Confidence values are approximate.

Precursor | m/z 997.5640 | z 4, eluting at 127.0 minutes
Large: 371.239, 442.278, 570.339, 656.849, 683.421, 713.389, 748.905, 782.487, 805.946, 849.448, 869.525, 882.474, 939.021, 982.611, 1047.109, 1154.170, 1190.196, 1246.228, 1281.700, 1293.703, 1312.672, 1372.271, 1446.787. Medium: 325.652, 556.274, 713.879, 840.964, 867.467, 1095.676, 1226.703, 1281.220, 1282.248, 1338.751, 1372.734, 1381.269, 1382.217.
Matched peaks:
mz,ion
371.239,y3 +PVR
442.278,y4 +A
570.339,y5 +Q
683.421,y6 +L
782.487,y7 +V
869.525,y8 +S
982.611,y9 +L
1095.676,y10 +L
1047.109,y19^2+
1154.170,y21^2+ +TL
1246.228,y23^2+ +LA
556.274,b7
1312.672,b14
656.849,b14^2+
713.389,b15^2+ +L
748.905,b16^2+ +A
840.964,b18^2+ +LA
1281.220,b26^2+
1381.269,b28^2+ +LS
1446.787,b29^2+ +M
882.474,b19-H2O^2+
939.021,b20-H2O^2+
1372.271,b28-H2O^2+
1372.734,b28-NH3^2+
Proposed sequence: GGAIEGAVASKEEILALATLPNREGLLSMLLSVLQAPVR
Confidence: 90%
Mods: none | Molecular formula: C176H304N48O54S | Calculated mass: 3986.2238 Da | Share of listed intensity explained: 77% | Bond coverage: 16 of 38 | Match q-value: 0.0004 | Taxon: Streptococcus pneumoniae | Observed mass: 3986.227 Da

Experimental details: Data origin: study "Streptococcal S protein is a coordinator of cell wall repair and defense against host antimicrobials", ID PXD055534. In terms of species, the sample is from Streptococcus pneumoniae D39. Experimental condition: strain: D39; material: cell lysate; medium: C+Y medium; time: exponential phase (OD600 0.2); extract: GFP-Trap pull-down. The proteins were cleaved with trypsin. Spectra from Orbitrap Exploris 480.